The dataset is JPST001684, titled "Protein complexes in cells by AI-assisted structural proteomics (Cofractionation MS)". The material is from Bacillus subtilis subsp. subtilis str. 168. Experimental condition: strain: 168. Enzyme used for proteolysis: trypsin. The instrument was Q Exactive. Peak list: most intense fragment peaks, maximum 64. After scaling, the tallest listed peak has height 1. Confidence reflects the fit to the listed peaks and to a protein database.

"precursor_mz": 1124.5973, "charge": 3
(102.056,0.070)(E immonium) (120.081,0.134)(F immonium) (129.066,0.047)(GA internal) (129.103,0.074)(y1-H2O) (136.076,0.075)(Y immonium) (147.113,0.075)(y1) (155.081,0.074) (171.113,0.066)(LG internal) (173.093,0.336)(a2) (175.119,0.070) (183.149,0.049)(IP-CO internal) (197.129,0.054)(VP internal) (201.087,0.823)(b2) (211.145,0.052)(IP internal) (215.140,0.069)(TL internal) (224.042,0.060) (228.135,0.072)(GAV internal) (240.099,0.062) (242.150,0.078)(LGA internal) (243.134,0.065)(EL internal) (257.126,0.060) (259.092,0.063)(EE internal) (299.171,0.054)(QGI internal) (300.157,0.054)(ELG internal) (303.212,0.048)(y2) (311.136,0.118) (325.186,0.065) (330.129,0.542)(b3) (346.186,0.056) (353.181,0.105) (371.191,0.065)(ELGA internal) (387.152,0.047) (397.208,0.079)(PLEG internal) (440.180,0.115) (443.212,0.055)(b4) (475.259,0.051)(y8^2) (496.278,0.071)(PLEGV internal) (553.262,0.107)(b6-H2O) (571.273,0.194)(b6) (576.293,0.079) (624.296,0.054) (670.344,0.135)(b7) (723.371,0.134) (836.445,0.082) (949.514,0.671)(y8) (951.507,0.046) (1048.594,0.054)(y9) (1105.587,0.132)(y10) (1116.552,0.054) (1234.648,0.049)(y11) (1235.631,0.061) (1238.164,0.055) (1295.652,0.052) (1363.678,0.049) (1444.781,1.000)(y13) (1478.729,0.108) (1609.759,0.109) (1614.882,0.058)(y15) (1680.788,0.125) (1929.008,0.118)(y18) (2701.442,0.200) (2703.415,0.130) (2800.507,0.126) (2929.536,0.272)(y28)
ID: AEELGAVLDFTLLAGEQGIPLEGVPSYEAVRK, 0.90
Theoretical neutral mass: 3370.7660 Da; Share of listed intensity explained: 72%; Bond coverage: 14 of 31; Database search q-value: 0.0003; Species: Bacillus subtilis; Stretches of unproven order: A1-E2, G5-A6, L8-A14, G15-Q17, G18-I19, P20-L21, P25-V30